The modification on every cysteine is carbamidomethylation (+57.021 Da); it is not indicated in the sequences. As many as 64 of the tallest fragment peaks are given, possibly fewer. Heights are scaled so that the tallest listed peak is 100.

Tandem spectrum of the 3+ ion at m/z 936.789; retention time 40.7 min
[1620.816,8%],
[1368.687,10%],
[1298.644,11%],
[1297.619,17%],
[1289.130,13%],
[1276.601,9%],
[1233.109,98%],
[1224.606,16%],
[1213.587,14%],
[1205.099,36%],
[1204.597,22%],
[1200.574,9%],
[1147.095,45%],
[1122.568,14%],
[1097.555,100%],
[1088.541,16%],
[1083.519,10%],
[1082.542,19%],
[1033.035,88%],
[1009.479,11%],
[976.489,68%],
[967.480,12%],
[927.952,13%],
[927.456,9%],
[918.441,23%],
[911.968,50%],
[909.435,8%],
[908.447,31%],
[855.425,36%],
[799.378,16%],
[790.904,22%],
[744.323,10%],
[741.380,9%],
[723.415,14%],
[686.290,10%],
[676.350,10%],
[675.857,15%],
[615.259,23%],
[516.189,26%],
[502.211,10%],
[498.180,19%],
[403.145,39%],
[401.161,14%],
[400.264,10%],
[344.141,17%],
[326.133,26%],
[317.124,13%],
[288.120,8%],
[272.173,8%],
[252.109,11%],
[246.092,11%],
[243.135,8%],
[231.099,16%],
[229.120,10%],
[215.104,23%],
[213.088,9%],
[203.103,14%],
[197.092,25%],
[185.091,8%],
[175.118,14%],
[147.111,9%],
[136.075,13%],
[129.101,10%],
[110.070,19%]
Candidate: (ac)-ATEGDVELELETETSGPERPPEKPR (secure, 99%)
Chemical formula: C118H190N32O47 | Intensity explained: 72% | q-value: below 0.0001 | Neutral mass: 2807.345 Da | Residues whose order the peaks leave open: A1-T2, T12-E13, T14-R19, P20-E22
Peak assignments: 175.118 [y(1)], 197.092 [b(2)-H2O], 203.103 [int TE-CO], 213.088 [int TE-H2O], 215.104 [b(2)], 231.099 [int TE], 243.135 [int EL], 272.173 [y(2)], 288.120 [int TEG], 326.133 [b(3)-H2O], 344.141 [b(3)], 400.264 [y(3)], 401.161 [b(4)], 403.145 [int TEGD], 498.180 [b(5)-H2O], 516.189 [b(5)], 615.259 [b(6)], 675.857 [y(12)²⁺], 723.415 [y(6)], 790.904 [y(14)²⁺], 855.425 [y(15)²⁺], 911.968 [y(16)²⁺], 967.480 [y(17)-H2O²⁺], 976.489 [y(17)²⁺], 1033.035 [y(18)²⁺], 1088.541 [y(19)-H2O²⁺], 1097.555 [y(19)²⁺], 1147.095 [y(20)²⁺], 1204.597 [y(21)²⁺], 1205.099 [y(21)²⁺ M+1], 1224.606 [y(22)-NH3²⁺], 1233.109 [y(22)²⁺], 1289.130 [y(23)-NH3²⁺], 1297.619 [y(23)²⁺]

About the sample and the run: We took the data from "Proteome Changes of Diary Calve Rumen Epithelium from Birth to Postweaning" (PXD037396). The sample comes from Bos taurus. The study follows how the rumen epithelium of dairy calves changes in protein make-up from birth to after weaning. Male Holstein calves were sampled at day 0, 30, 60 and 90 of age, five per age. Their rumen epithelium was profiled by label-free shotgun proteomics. Conditions of this sample: strain: Holstein; material: rumen epithelium. The digest was prepared with trypsin. Spectra from Q Exactive HF, fragmentation method HCD.